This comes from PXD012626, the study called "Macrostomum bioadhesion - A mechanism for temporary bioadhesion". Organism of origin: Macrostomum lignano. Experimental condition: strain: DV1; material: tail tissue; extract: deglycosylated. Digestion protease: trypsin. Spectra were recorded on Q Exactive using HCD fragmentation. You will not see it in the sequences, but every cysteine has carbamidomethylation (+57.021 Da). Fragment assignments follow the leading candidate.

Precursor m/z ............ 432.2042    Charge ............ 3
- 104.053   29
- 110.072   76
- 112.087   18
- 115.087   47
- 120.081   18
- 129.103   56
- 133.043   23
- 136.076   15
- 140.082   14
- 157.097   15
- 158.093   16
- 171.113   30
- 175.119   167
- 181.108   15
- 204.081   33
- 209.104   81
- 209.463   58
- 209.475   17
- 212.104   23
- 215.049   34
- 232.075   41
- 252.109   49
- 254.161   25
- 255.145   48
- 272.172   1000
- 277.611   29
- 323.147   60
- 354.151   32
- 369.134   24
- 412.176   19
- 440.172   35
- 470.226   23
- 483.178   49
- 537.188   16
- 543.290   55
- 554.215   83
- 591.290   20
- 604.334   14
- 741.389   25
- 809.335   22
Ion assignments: y1 +R = 175.12; y2 +P = 272.17; y5 +GVD = 543.29; y7 +PT = 741.39; b2 +AC = 232.08; b4 +AH = 440.17; b5 +N = 554.22; b5^2+ = 277.61; b8 +PTG = 809.34; y1-NH3 = 158.09; y2-H2O = 254.16; y2-NH3 = 255.15; b5-NH3 = 537.19; a2 = 204.08; a4 = 412.18; int GV-CO = 129.10; int GV = 157.10; int AH-CO = 181.11; int AH = 209.10; int NP = 212.10; int HN = 252.11; int AHN = 323.15; int CAH = 369.13; int PTGVD = 470.23; int CAHN = 483.18; immonium H = 110.07; immonium R-NH3 = 112.09; immonium C(cam) = 133.04
Possible identities: {"ACAHNPTGVDPR": 0.99}
Elemental formula: C52H83N19O18S
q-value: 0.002
Specificity: one end was not made by the enzyme
Stretches of unproven order: A1-C2, A3-H4, P6-T7, V9-D10